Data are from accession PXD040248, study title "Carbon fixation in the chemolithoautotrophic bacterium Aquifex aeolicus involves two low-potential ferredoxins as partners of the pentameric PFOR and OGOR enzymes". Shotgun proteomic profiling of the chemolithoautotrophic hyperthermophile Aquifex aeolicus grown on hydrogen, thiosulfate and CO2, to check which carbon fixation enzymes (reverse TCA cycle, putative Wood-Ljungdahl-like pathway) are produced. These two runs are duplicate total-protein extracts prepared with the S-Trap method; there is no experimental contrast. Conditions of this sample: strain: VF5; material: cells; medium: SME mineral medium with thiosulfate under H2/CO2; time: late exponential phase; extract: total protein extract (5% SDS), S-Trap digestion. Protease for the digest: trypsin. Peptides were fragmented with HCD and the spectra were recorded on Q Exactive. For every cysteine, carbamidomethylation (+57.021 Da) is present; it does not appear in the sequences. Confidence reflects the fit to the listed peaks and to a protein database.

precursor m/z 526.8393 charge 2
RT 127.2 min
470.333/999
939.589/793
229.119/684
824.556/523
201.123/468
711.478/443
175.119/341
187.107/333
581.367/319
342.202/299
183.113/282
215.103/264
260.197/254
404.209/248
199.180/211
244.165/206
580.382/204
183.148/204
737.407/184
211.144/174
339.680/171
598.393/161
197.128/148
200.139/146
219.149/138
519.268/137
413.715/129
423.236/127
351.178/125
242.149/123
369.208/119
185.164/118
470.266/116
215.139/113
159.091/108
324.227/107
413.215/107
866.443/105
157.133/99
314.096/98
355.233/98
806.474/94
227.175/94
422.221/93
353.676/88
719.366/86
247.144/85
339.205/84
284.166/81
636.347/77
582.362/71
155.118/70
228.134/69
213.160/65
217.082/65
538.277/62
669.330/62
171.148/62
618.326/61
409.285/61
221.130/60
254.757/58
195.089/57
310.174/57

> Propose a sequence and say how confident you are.
- IDLLQPIIK (confidence 99%)

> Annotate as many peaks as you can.
183.148: internal PI-CO, 199.180: internal LL-CO, 201.123: a2, 211.144: internal PI, 227.175: internal LL, 229.119: b2, 242.149: internal LQ, 260.197: y2, 324.227: internal PII, 339.205: internal LQP, 342.202: b3, 355.233: internal LLQ, 470.333: y4, 581.367: y5-NH3, 598.393: y5, 711.478: y6, 824.556: y7, 939.589: y8